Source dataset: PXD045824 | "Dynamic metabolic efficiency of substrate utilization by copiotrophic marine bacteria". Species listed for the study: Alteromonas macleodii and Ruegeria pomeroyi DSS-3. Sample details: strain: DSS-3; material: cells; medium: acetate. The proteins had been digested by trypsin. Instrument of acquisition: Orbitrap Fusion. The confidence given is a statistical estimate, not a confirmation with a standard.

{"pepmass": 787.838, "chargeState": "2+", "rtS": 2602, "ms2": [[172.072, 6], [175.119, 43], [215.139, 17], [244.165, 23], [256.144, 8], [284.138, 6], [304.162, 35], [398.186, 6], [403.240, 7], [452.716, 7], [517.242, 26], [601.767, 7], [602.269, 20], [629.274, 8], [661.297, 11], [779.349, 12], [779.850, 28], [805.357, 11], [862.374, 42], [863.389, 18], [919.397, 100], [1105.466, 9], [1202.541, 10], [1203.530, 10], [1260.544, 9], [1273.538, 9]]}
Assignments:
y1: 175.119
y6: 517.242
y10: 805.357
y11: 862.374
y12: 919.397
y13: 1105.466
y14: 1202.541
y14^2: 601.767
b2: 172.072
internal PW-CO: 256.144
internal PW: 284.138
Leading candidate: GNSGGPWGGGGSSGGGGNR
Est. probability: 90%
PTMs: none
Molecular formula: C61H91N25O25
Intensity explained: 55%
Bonds covered: 8 of 18
Source protein: Protein HflK (SPO1329, Q5LTT3)
Termini: one end was not made by the enzyme
Order not fixed by the main ion series: G1-N2, S3-G5, G10-S13, G14-N18